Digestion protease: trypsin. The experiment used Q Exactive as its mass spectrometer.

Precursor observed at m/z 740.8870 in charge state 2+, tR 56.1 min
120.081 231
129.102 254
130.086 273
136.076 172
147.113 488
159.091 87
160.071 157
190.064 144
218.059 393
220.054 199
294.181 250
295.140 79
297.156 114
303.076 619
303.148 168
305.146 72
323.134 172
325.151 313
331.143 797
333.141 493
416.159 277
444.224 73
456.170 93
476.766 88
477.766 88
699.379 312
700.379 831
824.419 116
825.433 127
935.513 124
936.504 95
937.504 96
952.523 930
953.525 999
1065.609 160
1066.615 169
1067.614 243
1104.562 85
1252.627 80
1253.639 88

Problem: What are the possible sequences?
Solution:
1. [Formyl]-NC[Carbamidomethyl]LLPLREYFK - 90%

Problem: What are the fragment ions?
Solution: y(1)+ (147.113) | y(2)+ (294.181) | y(7)+ (952.523) | y(7)++ (476.766) | y(8)+ (1065.609) | b(2)+ (303.076) | b(3)+ (416.159) | y(1)-H2O+ (129.102) | y(1)-NH3+ (130.086) | imm(F) (120.081) | imm(Y) (136.076) | y(7)+ iso1 (953.525) | y(8)+ iso1 (1066.615)